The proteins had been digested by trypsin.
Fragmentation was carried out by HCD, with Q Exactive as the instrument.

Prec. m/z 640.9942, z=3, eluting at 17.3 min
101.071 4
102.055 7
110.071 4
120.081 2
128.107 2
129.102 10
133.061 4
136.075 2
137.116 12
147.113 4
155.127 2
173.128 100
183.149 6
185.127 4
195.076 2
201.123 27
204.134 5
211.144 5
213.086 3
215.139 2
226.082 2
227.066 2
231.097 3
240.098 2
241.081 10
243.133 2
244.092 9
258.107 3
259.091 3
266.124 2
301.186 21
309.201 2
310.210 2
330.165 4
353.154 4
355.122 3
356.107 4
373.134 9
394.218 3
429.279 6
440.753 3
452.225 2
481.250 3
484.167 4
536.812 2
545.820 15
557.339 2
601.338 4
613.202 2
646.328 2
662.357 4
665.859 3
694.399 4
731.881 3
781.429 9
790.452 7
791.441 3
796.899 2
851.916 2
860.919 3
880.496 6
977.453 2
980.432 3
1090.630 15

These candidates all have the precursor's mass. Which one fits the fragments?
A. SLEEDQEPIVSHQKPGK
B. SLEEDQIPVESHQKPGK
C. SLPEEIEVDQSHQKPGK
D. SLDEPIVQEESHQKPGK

Which one? A, SLEEDQEPIVSHQKPGK. Match counts for b and y ions: 15 for A, 11 for B, 9 for C and 9 for D.

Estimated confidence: confident, 99%
Annotation: imm. Q = 101.071, imm. E = 102.055, imm. H = 110.071, y(1)-H2O = 129.102, y(1) = 147.113, a(2) = 173.128, int PI-CO = 183.149, b(2) = 201.123, y(2) = 204.134, int PI = 211.144, int LE-CO = 215.139, int EE-CO = 231.097, int QE-H2O = 240.098, int EE-H2O = 241.081, int LE = 243.133, int DQ = 244.092, int QE = 258.107, int EE = 259.091, int HQ = 266.124, y(3) = 301.186, int PIV = 310.210, b(3) = 330.165, int SHQ = 353.154, int EDQ-H2O = 355.122, int EDQ = 373.134, int HQK = 394.218, y(4) = 429.279, y(8)^2 = 440.753, int VSHQ = 452.225, int SHQK = 481.250, y(10)-H2O^2 = 536.812, y(10)^2 = 545.820, y(5) = 557.339, y(11)-H2O^2 = 601.338, int PIVSHQ = 662.357, y(12)-NH3^2 = 665.859, y(6) = 694.399, y(13)^2 = 731.881, y(7) = 781.429, y(15)-H2O^2 = 851.916, y(15)^2 = 860.919, y(8) = 880.496, y(10) = 1090.630